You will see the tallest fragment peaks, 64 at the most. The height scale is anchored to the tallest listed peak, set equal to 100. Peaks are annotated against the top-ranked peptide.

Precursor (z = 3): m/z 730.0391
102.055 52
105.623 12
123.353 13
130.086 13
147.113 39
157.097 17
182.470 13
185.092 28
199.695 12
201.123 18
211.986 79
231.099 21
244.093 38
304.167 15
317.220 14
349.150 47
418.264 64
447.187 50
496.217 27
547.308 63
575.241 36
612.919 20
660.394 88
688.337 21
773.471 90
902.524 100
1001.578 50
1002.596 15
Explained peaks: [(147.113, "y1 +K"), (317.220, "y3 +GI"), (418.264, "y4 +T"), (547.308, "y5 +E"), (660.394, "y6 +L"), (773.471, "y7 +I"), (902.524, "y8 +E"), (1001.578, "y9 +V"), (130.086, "y1-NH3"), (201.123, "y4-NH3^2"), (349.150, "b4-H2O"), (496.217, "b5-H2O"), (157.097, "internal-PS-CO"), (185.092, "internal-PS"), (231.099, "internal-TE"), (244.093, "internal-DQ"), (447.187, "internal-PSFD"), (102.055, "Imm-E")]
Leading candidate: (pyro)-QAPSFDQLSTEVEILETGIK 0.90
Mods: cyclisation to pyroglutamate on the N-terminus
Precursor mass error: +0.4 ppm
Share of listed intensity explained: 77%
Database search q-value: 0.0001
Protein's organism: Bacillus subtilis
Measured neutral mass: 2187.095 Da
Order taken from the database: Q1-E11, G18-I19

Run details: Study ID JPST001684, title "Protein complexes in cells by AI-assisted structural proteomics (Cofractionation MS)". Source species: Bacillus subtilis subsp. subtilis str. 168. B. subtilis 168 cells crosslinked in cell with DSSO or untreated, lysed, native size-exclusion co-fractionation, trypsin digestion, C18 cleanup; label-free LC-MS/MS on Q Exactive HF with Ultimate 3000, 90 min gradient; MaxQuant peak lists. Conditions of this sample: strain: 168. Digest: trypsin.